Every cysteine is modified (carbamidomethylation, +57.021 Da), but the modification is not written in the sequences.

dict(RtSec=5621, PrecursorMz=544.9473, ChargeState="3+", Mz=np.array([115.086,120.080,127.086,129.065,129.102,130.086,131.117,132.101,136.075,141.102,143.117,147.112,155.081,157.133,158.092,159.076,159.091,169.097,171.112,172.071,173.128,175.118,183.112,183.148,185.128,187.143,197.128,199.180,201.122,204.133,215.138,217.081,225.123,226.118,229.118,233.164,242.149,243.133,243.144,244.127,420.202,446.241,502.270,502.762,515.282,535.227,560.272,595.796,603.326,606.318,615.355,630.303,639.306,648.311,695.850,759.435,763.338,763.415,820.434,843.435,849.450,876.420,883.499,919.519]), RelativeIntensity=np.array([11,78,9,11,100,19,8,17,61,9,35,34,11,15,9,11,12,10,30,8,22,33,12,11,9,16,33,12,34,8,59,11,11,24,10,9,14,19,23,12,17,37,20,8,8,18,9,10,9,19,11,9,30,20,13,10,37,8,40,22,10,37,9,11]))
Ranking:
  ELLSADKLDIDNMR, probability 0.99
Calculated monoisotopic mass: 1631.8189 Da
Mass error: +0.7 ppm
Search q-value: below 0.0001
Taxon: Sparus aurata
Precursor neutral mass: 1631.820 Da
Order not fixed by the main ion series: E1-L2, N12-M13
What each peak is: 215.14 (a2), 763.34 (y6), 876.42 (y7), 175.12 (y1), 639.31 (y11^2), 648.31 (y5), 243.13 (b2), 535.23 (y4), 420.20 (y3), 695.85 (y12^2), 225.12 (b2-H2O), 595.80 (y10^2), 630.30 (y5-H2O), 560.27 (y9^2), 158.09 (y1-NH3), 502.76 (y8^2)

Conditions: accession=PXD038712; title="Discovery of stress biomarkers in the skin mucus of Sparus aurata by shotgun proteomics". The sample was obtained from Sparus aurata. The sample: material: skin mucus; treatment: repeated net-handling. Peptides were generated by digestion with trypsin. MS used: Q Exactive.